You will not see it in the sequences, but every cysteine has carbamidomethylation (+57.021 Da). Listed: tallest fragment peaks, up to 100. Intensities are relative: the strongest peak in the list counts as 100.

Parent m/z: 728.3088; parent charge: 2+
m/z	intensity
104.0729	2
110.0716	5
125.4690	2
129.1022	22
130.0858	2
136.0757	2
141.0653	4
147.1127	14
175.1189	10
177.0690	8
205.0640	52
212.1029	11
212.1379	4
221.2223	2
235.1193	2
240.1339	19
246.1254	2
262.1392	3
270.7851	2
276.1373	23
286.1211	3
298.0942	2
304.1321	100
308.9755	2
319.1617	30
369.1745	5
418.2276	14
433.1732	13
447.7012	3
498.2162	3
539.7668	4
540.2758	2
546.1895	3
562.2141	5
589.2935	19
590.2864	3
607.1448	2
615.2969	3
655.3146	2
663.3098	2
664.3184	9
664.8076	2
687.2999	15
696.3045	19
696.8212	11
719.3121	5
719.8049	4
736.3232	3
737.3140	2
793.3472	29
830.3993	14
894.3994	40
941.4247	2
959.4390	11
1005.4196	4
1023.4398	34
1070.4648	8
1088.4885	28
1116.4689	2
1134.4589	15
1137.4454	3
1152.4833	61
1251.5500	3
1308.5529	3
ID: M(ox)GVEETGM(ox)GNVGDK, probability 99%
Mods: oxidation on M1 and oxidation on M8 | Mass error: +0.9 ppm | Backbone bonds with an ion: 12 of 13 | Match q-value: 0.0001
What each peak is: y1 147.11, y2 262.14, y3 319.16, y4 418.23, y6 589.29, y7 736.32, y8 793.35, y9 894.40, y9^2 447.70, y10 1023.44, y11 1152.48, y12 1251.55, y13 1308.55, b2 205.06, b3 304.13, b4 433.17, b5 562.21, b11 1137.45, y1-18 129.10, y1-17 130.09, y9-64 830.40, y10-64 959.44, y10-18 1005.42, y11-64 1088.49, y11-18 1134.46, b2-64 141.07, b3-64 240.13, b3-18 286.12, b4-64 369.17, b5-64 498.22, a2 177.07, a3 276.14, precursor-64^2 696.30, precursor-18^2 719.31

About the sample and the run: The peptides result from digestion with trypsin.